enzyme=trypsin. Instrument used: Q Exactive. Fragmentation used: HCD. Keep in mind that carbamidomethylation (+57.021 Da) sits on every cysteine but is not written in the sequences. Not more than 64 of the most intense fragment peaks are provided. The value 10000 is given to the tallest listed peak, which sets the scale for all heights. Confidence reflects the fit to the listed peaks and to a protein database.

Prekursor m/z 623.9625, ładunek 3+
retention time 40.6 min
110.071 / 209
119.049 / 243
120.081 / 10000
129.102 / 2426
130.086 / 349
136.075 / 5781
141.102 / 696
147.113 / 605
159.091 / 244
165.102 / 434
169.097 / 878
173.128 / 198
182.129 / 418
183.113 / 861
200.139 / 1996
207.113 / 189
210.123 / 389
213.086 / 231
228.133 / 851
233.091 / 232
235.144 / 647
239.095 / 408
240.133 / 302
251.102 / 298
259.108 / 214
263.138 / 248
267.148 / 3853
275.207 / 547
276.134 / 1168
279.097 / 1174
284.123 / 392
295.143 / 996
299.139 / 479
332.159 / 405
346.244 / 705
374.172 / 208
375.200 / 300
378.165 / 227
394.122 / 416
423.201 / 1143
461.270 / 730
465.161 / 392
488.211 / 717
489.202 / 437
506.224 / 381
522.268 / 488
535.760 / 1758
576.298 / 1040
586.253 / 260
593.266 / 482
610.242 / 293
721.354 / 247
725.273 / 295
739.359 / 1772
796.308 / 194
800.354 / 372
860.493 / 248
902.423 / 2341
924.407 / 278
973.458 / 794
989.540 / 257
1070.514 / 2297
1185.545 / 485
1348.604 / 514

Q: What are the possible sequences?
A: FFQVYDPAYYDDAKK, probability 0.99

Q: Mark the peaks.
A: 120.081 [imm F], 129.102 [y1-H2O], 130.086 [y1-NH3], 136.075 [imm Y], 141.102 [internal-PA-CO], 147.113 [y1], 169.097 [internal-PA], 200.139 [internal-AK], 213.086 [internal-DP], 228.133 [internal-QV], 235.144 [internal-VY-CO], 251.102 [internal-YD-CO], 263.138 [internal-VY], 267.148 [a2], 275.207 [y2], 276.134 [internal-FQ], 279.097 [internal-YD], 284.123 [internal-DPA], 295.143 [b2], 332.159 [internal-PAY], 346.244 [y3], 375.200 [internal-FQV], 378.165 [internal-VYD], 394.122 [internal-YDD], 423.201 [b3], 461.270 [y4], 465.161 [internal-YDDA], 506.224 [internal-QVYD], 522.268 [b4], 535.760 [y9^2], 576.298 [y5], 593.266 [y10^2], 721.354 [y6-H2O], 725.273 [internal-PAYYDD], 739.359 [y6], 800.354 [b6], 902.423 [y7], 973.458 [y8], 1070.514 [y9], 1185.545 [y10], 1348.604 [y11]

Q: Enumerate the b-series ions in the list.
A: b2, b3, b4 and b6.

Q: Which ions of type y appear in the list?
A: y1, y2, y3, y4, y5, y6, y7, y8, y9, y10 and y11.